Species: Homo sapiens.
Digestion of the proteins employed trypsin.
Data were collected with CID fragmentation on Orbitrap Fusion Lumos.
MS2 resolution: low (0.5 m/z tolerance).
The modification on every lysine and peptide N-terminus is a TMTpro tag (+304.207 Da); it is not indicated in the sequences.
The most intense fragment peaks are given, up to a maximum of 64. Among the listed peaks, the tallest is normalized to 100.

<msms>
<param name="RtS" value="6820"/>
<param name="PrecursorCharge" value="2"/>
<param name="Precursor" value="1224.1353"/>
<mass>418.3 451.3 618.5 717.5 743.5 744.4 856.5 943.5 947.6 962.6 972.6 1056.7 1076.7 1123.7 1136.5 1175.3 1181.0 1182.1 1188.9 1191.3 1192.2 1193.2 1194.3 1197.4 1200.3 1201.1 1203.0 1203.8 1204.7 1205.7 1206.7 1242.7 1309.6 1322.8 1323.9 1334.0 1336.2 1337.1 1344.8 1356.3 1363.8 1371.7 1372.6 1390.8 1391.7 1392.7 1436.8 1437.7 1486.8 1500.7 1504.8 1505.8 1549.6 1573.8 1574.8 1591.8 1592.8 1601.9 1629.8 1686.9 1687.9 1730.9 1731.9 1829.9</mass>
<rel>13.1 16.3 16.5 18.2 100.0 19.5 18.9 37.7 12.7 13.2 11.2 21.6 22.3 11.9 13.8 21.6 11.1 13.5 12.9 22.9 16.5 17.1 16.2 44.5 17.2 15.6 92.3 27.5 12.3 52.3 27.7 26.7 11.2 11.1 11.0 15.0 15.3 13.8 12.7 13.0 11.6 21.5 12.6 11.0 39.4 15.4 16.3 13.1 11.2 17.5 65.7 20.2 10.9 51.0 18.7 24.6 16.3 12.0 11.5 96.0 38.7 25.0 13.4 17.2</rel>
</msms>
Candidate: LAEVTEEEWLSIPEVGDAR (99%)
Formula: C102[13C]7H172N24[15N]2O37
Matched intensity: 61%
Bonds covered: 10 of 18
Species: Homo sapiens
Observed mass: 2446.256 Da
Assigned peaks:
418.3  b1 or y4
618.5  b3
717.5  b4
743.5  y7
744.4  y7 iso1
856.5  y8
943.5  y9
947.6  b6
1056.7  y10
1076.7  b7
1205.7  b8
1206.7  b8 iso1
1242.7  y11
1363.8  a9
1371.7  y12
1372.6  y12 iso1
1391.7  b9
1392.7  b9 iso1
1486.8  b10-H2O
1500.7  y13
1504.8  b10
1505.8  b10 iso1
1573.8  b11-H2O
1574.8  b11-H2O iso1
1591.8  b11
1592.8  b11 iso1
1629.8  y14
1686.9  b12-H2O
1687.9  b12-H2O iso1
1730.9  y15
1731.9  y15 iso1
1829.9  y16